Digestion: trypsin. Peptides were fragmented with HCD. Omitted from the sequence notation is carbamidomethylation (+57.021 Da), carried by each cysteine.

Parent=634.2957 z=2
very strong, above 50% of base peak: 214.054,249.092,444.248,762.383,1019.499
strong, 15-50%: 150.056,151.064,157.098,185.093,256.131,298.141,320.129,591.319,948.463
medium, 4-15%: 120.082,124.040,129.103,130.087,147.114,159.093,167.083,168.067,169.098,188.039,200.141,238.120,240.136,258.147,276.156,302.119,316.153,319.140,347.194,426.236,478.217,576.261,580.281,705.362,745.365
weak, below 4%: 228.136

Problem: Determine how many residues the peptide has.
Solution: Number of residues: 11.

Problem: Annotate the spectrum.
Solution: {"120.082": "imm F", "129.103": "y1-H2O", "130.087": "y1-NH3", "147.114": "y1", "159.093": "imm W", "169.098": "int. PA", "185.093": "b2-CH4SO", "249.092": "b2", "256.131": "b3-CH4SO", "258.147": "y2-H2O", "276.156": "y2", "298.141": "int. PAE", "302.119": "b3-H2O", "319.140": "int. GNF", "320.129": "b3", "347.194": "y3", "426.236": "y4-H2O", "444.248": "y4", "591.319": "y5", "705.362": "y6", "762.383": "y7", "948.463": "y8", "1019.499": "y9"}

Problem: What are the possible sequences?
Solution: TM[Oxidation]AWGNFPAEK
Confidence: 99%

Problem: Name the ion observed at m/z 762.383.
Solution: That peak, m/z 762.383, is y7: the last 7 residues (GNFPAEK), charge 1+.

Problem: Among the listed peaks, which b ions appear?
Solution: b2 and b3.

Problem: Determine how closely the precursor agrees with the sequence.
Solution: Theoretical m/z = 634.2924, thus error = +5.2 ppm.

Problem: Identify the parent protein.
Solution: CREB-regulated transcription coactivator 2 (CRTC2, Q53ET0), residues 146 to 156.